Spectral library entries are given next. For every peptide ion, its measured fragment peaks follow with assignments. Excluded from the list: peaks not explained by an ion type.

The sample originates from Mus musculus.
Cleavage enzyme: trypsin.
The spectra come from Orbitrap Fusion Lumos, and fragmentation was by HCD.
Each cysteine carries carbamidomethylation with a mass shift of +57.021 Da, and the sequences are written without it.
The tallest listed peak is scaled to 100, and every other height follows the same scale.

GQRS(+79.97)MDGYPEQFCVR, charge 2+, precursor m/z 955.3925
```
906.400, 100 prec-98(2+)
1155.524, 76 y9
935.440, 41 y7
657.277, 36 b6-98
175.117, 23 y1
709.344, 17 y5
342.187, 16 b3
755.252, 14 b6
355.160, 13 int. PEQ
1471.618, 12 y12-98 iso1
411.209, 12 b4-98
1271.557, 11 y10 iso1
877.368, 11 b8-98
1470.614, 10 y12-98
1401.594, 9 y11
1270.551, 8 y10
186.086, 8 b2
417.189, 7 y3-17
975.337, 7 b8
1098.500, 7 y8
581.285, 7 y4
918.416, 6 y7-17
1103.468, 6 b10-98
257.159, 5 y2-17
1231.508, 5 b11-98
227.101, 5 int. PE
274.186, 5 y2
434.216, 4 y3
1253.532, 4 y10-17
542.251, 4 b5-98
838.390, 4 y6
692.310, 4 y5-17
564.255, 3 y4-17
714.298, 3 b7-98
```
Confidence in the match: 99%

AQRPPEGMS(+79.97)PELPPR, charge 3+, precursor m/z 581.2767
```
369.225, 100 y3
482.309, 61 y4
356.205, 49 b3
611.354, 45 y5
548.619, 37 prec-98(3+)
936.439, 35 b9-98
722.875, 32 y13-98(2+)
679.354, 31 b6
708.405, 28 y6
175.119, 27 y1
736.378, 26 b7
354.706, 21 y6(2+)
645.327, 18 y12-98(2+) iso1
867.415, 17 b8
644.824, 16 y12-98(2+)
965.488, 16 y9-98
389.217, 16 y7-98(2+)
227.102, 14 int. PE
1162.540, 13 b11-98
517.250, 12 b10-98(2+)
839.423, 11 a8
272.172, 10 y2
200.103, 10 b2
185.116, 9 y3(2+)
593.345, 9 y5-18
352.198, 9 y3-17
787.405, 8 y14-98(2+) iso1
351.215, 8 y3-18
199.107, 7 int. PE-28
638.312, 7 b12-98(2+)
786.910, 7 y14-98(2+)
468.722, 7 b9-98(2+)
777.427, 6 y7-98
651.358, 6 a6
```
Confidence in the match: 99%